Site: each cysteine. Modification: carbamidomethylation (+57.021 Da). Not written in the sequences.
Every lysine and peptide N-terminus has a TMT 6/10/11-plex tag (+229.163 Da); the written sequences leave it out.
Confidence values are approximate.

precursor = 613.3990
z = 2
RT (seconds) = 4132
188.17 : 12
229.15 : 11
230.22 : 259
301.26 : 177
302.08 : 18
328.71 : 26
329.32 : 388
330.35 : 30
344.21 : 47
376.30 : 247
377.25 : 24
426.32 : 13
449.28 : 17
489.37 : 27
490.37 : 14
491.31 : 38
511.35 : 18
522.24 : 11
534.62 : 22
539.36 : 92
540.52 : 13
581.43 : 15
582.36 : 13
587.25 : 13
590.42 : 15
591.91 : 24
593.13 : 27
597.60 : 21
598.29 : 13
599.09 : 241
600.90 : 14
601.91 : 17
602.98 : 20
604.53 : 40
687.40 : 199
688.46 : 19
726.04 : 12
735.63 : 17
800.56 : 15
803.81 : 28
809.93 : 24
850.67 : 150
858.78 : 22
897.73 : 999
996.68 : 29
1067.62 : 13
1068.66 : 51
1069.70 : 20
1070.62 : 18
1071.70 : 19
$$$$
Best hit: VPLPVDK - firm
Theoretical neutral mass: 1224.7848 Da; Mass error: -1.1 ppm; Matched intensity: 68%; Neutral mass: 1224.783 Da; Residues whose order the peaks leave open: P2-L3
Assigned peaks:
- a1, 301.26
- b1, 329.32
- y4(2+), 344.21
- y1, 376.30
- y1+i, 377.25
- y2, 491.31
- b3, 539.36
- b3+i, 540.52
- y3, 590.42
- parent-18(2+), 604.53
- y4, 687.40
- y4+i, 688.46
- b6, 850.67
- y6, 897.73

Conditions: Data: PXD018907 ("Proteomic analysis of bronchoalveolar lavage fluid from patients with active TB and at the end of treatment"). Species: Homo sapiens. Sample details: material: bronchoalveolar lavage fluid supernatant; mixed groups: active TB pretreatment and end of treatment in one TMT set; extract: albumin and IgG depleted, C18 StageTip fractionated peptides; fraction: fraction 5. Digestion of the proteins employed trypsin. Data were collected with CID fragmentation on Orbitrap Fusion Lumos. Expect fragment mass errors of up to 0.5 m/z.